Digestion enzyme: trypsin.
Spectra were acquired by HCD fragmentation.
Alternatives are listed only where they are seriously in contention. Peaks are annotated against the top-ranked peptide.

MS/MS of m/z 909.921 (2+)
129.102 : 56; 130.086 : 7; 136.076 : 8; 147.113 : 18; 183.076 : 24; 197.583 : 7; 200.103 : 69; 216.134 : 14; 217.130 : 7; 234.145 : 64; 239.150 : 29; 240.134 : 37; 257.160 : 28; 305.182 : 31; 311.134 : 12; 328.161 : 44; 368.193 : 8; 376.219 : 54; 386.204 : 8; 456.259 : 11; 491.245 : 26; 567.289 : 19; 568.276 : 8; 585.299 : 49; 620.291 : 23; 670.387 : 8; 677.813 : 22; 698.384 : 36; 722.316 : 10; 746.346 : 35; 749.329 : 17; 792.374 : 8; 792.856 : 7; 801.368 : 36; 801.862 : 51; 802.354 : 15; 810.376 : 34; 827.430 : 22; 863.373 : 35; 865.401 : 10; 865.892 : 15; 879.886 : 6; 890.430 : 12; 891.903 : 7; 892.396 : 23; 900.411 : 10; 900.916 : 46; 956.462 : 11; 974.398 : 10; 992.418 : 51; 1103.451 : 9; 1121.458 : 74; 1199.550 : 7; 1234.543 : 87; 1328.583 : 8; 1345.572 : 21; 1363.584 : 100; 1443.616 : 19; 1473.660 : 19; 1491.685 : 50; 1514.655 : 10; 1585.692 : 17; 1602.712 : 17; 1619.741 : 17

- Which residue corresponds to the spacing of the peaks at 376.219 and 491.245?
  Gap 115.026: aspartate (D), residue mass 115.027.

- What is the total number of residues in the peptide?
  16 residues long.

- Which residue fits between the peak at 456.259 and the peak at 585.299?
  The gap amounts to 129.040; the matching residue is glutamate (E) at residue mass 129.043.

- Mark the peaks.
  147.11 y1, 234.15 y2, 305.18 y3, 376.22 y4, 491.25 y5, 620.29 y6, 749.33 y7, 863.37 y8, 992.42 y9, 1121.46 y10, 1234.54 y11, 1363.58 y12, 1491.69 y13, 746.35 y13(2+), 1619.74 y14, 810.38 y14(2+), 200.10 b2, 328.16 b3, 456.26 b4, 585.30 b5, 698.38 b6, 827.43 b7, 956.46 b8, 1199.55 b10, 1328.58 b11, 1443.62 b12, 722.32 b12(2+), 1514.66 b13, 1585.69 b14, 129.10 y1-18, 130.09 y1-17, 216.13 y2-18, 974.40 y9-18, 1103.45 y10-18, 1345.57 y12-18, 1473.66 y13-18, 1602.71 y14-17, 801.37 y14-18(2+), 801.86 y14-17(2+), 865.40 y15-18(2+), 865.89 y15-17(2+), 183.08 b2-17, 311.13 b3-17, 567.29 b5-18, 568.28 b5-17, 670.39 a6, 900.92 p-18(2+), 257.16 internal QK, 368.19 internal QKE-18, 386.20 internal QKE

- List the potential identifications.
  AQQKELEENEEDAASK
Est. probability: 0.99